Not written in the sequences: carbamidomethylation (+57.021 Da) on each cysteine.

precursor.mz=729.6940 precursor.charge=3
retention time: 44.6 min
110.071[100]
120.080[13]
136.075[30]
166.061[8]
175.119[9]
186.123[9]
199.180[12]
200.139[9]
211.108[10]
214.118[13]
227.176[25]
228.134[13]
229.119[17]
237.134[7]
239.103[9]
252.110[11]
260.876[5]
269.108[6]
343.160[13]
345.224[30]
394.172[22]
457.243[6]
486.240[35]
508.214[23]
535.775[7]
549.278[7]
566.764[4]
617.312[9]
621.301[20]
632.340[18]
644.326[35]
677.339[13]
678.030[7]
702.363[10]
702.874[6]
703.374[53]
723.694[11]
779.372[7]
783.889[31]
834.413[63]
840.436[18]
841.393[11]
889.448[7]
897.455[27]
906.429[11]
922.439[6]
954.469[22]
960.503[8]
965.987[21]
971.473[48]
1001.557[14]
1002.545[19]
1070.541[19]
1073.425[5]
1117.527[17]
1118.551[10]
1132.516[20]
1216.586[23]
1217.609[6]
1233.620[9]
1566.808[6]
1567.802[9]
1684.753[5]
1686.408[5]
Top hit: (+42.01)-DVHNIYGLYVHMATADGLR (prob. 0.99)
Elemental formula: C97H147N27O29S | Theoretical neutral mass: 2186.0579 Da | Mass error: +1.0 ppm | Explained intensity: 74% | Backbone bonds with an ion: 14 of 18 | Source protein: Neutral alpha-glucosidase AB (GANAB, Q14697)
Marked peaks:
110.071,imm. H
136.075,imm. Y
175.119,y1
200.139,int(NI-CO)
228.134,int(NI)
229.119,a2
237.134,int(VH)
239.103,b2-H2O
252.110,int(HN)
269.108,int(HM)
345.224,y3
394.172,b3
486.240,y9++
508.214,b4
535.775,y10++
617.312,y11++
621.301,b5
632.340,y6
644.326,y17+++
677.339,b11++
702.363,y13++
703.374,y7
723.694,parent-H2O+++
783.889,y14++
834.413,y8
840.436,y15++
841.393,b7
897.455,y16++
954.469,b8
965.987,y17++
971.473,y9
1070.541,y10
1117.527,b9
1216.586,b10
1233.620,y11

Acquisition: Origin (species): Homo sapiens. Cleavage enzyme: trypsin. The data were collected using HCD fragmentation.